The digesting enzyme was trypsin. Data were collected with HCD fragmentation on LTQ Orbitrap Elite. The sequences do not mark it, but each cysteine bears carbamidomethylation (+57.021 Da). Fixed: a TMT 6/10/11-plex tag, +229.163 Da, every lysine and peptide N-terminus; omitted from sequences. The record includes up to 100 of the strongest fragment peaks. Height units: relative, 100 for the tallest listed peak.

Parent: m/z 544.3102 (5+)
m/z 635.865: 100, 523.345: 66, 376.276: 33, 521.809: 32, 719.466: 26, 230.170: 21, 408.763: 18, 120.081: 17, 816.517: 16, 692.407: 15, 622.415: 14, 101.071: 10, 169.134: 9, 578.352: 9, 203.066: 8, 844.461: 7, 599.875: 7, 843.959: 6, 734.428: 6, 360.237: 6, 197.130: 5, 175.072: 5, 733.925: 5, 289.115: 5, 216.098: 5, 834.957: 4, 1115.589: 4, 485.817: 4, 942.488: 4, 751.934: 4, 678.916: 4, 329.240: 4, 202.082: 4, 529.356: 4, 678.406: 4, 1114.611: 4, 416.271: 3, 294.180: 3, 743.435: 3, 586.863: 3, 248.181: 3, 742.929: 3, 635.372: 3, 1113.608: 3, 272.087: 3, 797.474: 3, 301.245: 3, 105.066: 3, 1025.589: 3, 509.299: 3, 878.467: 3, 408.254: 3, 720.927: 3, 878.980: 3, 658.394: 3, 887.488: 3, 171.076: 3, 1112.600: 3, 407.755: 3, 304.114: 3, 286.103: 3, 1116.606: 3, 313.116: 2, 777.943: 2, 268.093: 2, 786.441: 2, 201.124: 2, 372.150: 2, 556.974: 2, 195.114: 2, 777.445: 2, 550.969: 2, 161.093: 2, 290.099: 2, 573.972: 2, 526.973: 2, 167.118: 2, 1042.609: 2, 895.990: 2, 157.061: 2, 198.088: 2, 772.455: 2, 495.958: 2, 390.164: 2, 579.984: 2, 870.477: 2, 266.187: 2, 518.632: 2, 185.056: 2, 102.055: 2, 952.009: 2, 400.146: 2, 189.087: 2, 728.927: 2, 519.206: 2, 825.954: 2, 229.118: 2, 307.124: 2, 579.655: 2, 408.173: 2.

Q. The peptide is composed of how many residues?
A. Its length is 20 residues.

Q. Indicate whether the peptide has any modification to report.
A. No, none.

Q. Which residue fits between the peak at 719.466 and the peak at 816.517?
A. The interval measures 97.051 and matches proline (P), residue mass 97.053.

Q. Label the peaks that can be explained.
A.
ion	m/z
y1	376.276
y2	523.345
y3	622.415
y4	719.466
y4^2	360.237
y5	816.517
y5^2	408.763
b1	329.240
b2	416.271
b3	529.356
b4	658.394
b5^2	407.755
b7	1042.609
b7^2	521.809
b8^2	578.352
b9^2	635.865
b10^2	692.407
b11^2	742.929
b12^2	786.441
b13^2	843.959
b5-NH3	797.474
b7-NH3	1025.589
b11-H2O^2	733.925
b12-H2O^2	777.445
b13-H2O^2	834.957
b14-H2O^2	878.467
a1	301.245
internal TS-CO	161.093
internal PP-CO	167.118
internal PV-CO	169.134
internal TS-H2O	171.076
internal SD-CO	175.072
internal SD-H2O	185.056
internal TS	189.087
internal PP	195.114
internal PV	197.130
internal SQ-H2O	198.088
internal SL	201.124
internal SD	203.066
internal SQ	216.098
internal LD	229.118
internal SDS-H2O	272.087
internal TSD-H2O	286.103
internal SDS	290.099
internal PPV	294.180
internal TSD	304.114
Imm-Q	101.071
Imm-E	102.055
Imm-F	120.081
tag ion	230.170
b11-H2O^2 13C	734.428
b11^2 13C	743.435
b12-H2O^2 13C	777.943
b13^2 13C	844.461

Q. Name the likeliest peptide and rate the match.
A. VSLERLDLDLTSDSQPPVFK - 99%

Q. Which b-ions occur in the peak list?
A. b1, b2, b3, b4, b5, b7, b8, b9, b10, b11, b12 and b13.

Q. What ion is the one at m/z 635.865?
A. The ion b9^2 gives the peak at m/z 635.865; it corresponds to the first 9 residues (VSLERLDLD), charge 2+.

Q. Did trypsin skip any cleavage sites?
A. Number missed: 1, directly after R5.